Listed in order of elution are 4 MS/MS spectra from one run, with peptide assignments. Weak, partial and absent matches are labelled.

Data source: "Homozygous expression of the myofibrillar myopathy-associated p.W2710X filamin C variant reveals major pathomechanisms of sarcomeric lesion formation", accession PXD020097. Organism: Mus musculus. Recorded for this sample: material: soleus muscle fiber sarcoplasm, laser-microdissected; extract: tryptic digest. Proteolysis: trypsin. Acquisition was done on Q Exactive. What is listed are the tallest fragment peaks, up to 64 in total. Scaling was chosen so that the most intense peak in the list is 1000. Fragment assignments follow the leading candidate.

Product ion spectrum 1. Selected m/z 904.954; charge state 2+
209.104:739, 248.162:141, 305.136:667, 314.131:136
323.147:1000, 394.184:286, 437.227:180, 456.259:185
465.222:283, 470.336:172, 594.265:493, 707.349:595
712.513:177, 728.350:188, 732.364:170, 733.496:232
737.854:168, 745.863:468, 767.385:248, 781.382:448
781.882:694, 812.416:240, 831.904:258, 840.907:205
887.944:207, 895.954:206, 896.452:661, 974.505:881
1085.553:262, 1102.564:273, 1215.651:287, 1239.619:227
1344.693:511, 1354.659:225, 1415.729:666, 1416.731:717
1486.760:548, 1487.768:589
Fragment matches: none made
Best match: unassigned

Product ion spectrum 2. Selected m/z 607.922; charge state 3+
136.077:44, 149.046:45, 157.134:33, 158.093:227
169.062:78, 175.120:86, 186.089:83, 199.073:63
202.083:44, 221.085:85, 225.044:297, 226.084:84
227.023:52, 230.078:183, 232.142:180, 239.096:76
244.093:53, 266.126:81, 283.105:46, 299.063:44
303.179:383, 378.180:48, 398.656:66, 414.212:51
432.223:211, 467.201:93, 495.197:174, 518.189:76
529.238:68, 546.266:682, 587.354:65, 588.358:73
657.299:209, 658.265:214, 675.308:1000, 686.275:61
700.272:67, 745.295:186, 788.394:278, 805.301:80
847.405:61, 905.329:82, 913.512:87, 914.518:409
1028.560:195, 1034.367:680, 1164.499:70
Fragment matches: y1 at 175.120 | y2 at 232.142 | y3 at 303.179 | y4 at 432.223 | y5 at 546.266 | y6 at 675.308 | y7 at 788.394 | y10 at 1164.499 | b2 at 230.078 | b5 at 495.197 | b6 at 658.265 | b7 at 745.295 | b8 at 905.329 | b9 at 1034.367 | y1-NH3 at 158.093 | y4-H2O at 414.212 | y5-NH3 at 529.238 | y6-H2O at 657.299 | b3-H2O at 283.105 | b5-H2O²⁺ at 239.096 | a2 at 202.083 | a5 at 467.201 | int. EN-H2O at 226.084 | int. EN at 244.093 | int. AGH at 266.126 | Imm-Y at 136.077
Best match: [Carbamidomethyl]-GDAGHYSC[Carbamidomethyl]EIENEAGR
Reliability: 0.70

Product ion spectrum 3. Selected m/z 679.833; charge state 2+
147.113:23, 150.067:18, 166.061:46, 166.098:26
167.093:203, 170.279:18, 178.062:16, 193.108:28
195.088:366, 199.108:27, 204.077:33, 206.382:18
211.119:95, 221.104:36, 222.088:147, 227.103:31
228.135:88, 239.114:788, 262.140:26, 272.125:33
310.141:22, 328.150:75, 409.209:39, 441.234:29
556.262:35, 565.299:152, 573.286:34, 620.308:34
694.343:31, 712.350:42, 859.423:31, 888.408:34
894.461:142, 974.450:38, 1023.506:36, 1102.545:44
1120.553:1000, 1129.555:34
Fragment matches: y1 at 147.113 | y2 at 262.140 | y3 at 409.209 | y4 at 565.299 | y7 at 894.461 | y8 at 1023.506 | y9 at 1120.553 | b2 at 239.114 | y9-H2O at 1102.545 | y10-H2O²⁺ at 620.308 | b2-H2O at 221.104 | a2 at 211.119 | int. PE-CO at 199.108 | int. PE at 227.103 | int. DK[Formyl] at 272.125 | int. PET-H2O at 310.141 | int. PET at 328.150 | int. PETL at 441.234 | int. PETLD at 556.262 | int. PETLDK[Formyl] at 712.350
Best match: THPETLDK[Formyl]FDK
Reliability: 0.90

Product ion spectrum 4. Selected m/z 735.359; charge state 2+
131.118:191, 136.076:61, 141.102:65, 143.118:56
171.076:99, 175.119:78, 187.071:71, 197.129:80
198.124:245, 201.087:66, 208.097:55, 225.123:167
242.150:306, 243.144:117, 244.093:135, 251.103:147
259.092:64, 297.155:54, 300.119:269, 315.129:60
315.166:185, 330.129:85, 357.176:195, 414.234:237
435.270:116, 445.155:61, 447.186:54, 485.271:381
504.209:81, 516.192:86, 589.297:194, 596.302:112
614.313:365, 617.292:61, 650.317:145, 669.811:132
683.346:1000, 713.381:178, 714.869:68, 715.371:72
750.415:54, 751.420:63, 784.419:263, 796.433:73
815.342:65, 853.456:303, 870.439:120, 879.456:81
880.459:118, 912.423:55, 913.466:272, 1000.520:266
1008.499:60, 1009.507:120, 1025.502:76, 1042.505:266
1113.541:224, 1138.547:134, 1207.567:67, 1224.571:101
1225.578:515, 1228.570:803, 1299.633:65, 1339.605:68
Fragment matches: y3 at 315.166 | y4 at 414.234 | y5 at 485.271 | y6 at 614.313 | y7 at 713.381 | y8 at 784.419 | y9 at 913.466 | y10 at 1042.505 | y11 at 1113.541 | y12 at 1228.570 | b2 at 242.150 | b3 at 357.176 | y3-H2O at 297.155 | y6-H2O at 596.302 | y13-NH3 at 1339.605 | y13-H2O²⁺ at 669.811 | b2-NH3 at 225.123 | int. DA at 187.071 | int. AE at 201.087 | int. QD at 244.093 | int. EE at 259.092 | int. QDA at 315.129 | int. AEE at 330.129 | int. DAEE at 445.155
Best match: LQDAEEAVEAVN[Ammonia-loss]AK
Reliability: 0.75